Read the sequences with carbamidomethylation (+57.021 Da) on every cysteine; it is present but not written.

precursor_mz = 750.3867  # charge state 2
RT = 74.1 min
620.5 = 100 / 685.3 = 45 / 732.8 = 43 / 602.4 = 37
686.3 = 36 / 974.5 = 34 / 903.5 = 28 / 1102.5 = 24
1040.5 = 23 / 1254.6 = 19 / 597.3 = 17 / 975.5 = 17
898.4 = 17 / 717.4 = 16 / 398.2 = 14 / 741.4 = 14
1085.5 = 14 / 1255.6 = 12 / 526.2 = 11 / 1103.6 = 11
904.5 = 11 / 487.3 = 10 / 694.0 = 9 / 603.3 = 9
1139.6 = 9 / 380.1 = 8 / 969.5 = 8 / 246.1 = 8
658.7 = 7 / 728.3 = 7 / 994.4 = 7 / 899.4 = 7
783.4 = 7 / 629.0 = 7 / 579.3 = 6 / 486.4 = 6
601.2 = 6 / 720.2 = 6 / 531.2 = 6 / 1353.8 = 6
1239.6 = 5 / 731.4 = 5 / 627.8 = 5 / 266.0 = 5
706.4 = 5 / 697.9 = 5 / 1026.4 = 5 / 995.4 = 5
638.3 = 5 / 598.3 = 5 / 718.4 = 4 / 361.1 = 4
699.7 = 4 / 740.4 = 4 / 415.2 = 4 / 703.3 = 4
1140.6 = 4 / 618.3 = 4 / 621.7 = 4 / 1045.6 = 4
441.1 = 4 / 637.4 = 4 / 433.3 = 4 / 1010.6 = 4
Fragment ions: [(246.1, "y2 +VK"), (361.1, "y3 +D"), (531.2, "y5 +GI"), (602.4, "y6 +A"), (717.4, "y7 +D"), (903.5, "y8 +W"), (974.5, "y9 +A"), (1102.5, "y10 +Q"), (1239.6, "y11 +H"), (620.5, "y11^2"), (694.0, "y12^2 +F"), (398.2, "b3 +LFH"), (526.2, "b4 +Q"), (597.3, "b5 +A"), (783.4, "b6 +W"), (898.4, "b7 +D"), (969.5, "b8 +A"), (1026.4, "b9 +G"), (1139.6, "b10 +I"), (1254.6, "b11 +D"), (1353.8, "b12 +V"), (1085.5, "y10-NH3"), (380.1, "b3-H2O"), (579.3, "b5-H2O"), (741.4, "prec-H2O^2"), (598.3, "b5 iso1"), (603.3, "y6 iso1"), (718.4, "y7 iso1"), (899.4, "b7 iso1"), (904.5, "y8 iso1"), (975.5, "y9 iso1"), (1103.6, "y10 iso1"), (1140.6, "b10 iso1"), (1255.6, "b11 iso1")]
Proposed peptide: LFHQAWDAGIDVK
Estimated confidence: confident, 99%
Runners-up: none in contention
Elemental formula: C70H102N18O19
Error: +1.3 ppm
Protein: Histidinol-phosphatase (HNR31_000012, A0A7V9Z3E1)
Protein's organism: Thermaerobacillus caldiproteolyticus
Precursor neutral mass: 1498.759 Da
Order not fixed by the main ion series: none

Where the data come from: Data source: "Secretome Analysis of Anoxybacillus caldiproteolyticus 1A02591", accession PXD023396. The sample analysed here came from Thermaerobacillus caldiproteolyticus. Conditions of this sample: strain: 1A02591; material: culture supernatant (secretome); medium: casein medium (0.3% casein, 0.2% yeast extract, artificial seawater, pH 7.5); time: 12 h growth at 55°C; extract: TCA/acetone precipitated proteins, trypsin digest; genome: JAEILW000000000. The digest was prepared with trypsin. Instrument: LTQ Orbitrap Elite (fragmentation by CID). Expect fragment mass errors of up to 0.5 m/z.